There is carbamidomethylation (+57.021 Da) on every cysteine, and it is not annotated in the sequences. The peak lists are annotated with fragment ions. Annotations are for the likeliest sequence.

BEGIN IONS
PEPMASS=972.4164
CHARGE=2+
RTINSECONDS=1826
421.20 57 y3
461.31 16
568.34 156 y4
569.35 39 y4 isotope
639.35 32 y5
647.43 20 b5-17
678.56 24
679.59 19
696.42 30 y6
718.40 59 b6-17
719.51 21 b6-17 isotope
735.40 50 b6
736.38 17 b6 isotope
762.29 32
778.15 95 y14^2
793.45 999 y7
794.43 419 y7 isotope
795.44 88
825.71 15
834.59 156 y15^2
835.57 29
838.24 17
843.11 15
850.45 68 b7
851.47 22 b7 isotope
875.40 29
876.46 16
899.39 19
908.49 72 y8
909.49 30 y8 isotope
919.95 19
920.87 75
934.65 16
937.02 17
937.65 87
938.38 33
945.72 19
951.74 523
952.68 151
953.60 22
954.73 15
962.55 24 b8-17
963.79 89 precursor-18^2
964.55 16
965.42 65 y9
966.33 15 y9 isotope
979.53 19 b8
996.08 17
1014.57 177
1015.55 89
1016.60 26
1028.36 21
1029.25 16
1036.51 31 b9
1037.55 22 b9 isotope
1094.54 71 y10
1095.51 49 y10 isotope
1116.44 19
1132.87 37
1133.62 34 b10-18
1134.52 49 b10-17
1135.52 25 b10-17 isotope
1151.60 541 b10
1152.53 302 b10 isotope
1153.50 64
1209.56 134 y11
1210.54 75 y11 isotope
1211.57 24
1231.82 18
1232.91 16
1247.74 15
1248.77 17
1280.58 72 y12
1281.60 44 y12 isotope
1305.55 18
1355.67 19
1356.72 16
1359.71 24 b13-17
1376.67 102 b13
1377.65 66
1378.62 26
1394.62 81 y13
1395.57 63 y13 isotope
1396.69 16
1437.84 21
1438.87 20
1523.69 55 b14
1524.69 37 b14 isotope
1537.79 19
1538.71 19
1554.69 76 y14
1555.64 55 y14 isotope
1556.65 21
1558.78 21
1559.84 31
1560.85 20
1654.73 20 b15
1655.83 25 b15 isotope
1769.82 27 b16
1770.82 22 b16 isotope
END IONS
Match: YLICNADEGDPGAFMDR
Chance of being right: 99%
Modifications: only the fixed ones | Monoisotopic mass: 1942.8189 Da | Error: -0.4 ppm

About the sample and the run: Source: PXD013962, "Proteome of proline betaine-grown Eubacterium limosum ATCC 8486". Taxon: Eubacterium limosum. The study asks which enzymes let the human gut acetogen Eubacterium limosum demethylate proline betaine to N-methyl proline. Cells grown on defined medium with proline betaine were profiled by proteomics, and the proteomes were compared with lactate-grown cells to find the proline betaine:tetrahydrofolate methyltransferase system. Recorded for this sample: strain: ATCC 8486; material: cells; medium: defined medium with 50 mM proline betaine; treatment: growth substrate proline betaine. The peptides come from proteins digested with trypsin. The experiment used Orbitrap Fusion as its mass spectrometer. Fragments were measured at unit resolution, so match them within 0.5 m/z.